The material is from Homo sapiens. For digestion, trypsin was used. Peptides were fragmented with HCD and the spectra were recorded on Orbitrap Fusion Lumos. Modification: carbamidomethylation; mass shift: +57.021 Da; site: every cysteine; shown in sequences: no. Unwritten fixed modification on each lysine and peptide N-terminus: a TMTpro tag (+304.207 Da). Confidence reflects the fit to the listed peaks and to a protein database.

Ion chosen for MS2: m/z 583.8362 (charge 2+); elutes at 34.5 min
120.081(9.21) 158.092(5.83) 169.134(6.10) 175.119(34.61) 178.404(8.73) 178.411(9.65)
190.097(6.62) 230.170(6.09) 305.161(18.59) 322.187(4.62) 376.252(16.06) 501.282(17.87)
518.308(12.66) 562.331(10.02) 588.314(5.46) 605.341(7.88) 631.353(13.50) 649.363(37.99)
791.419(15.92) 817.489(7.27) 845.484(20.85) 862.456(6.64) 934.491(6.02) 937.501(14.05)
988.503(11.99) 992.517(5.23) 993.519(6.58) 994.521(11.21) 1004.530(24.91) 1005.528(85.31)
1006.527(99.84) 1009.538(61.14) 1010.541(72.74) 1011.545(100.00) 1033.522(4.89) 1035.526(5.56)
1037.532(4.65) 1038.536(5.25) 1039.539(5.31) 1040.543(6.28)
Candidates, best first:
1. AWSPVFR, 0.99
Chemical formula: C50[13C]7H84N12[15N]2O12 | Theoretical neutral mass: 1165.6569 Da | Explained intensity: 29% | Organism: Homo sapiens
Explained peaks: 175.12 is y1, 322.19 is y2, 518.31 is y4, 605.34 is y5, 791.42 is y6, 376.25 is b1, 562.33 is b2, 649.36 is b3, 845.48 is b5, 158.09 is y1-NH3, 305.16 is y2-NH3, 501.28 is y4-NH3, 588.31 is y5-NH3, 631.35 is b3-H2O, 817.49 is a5, 120.08 is immonium F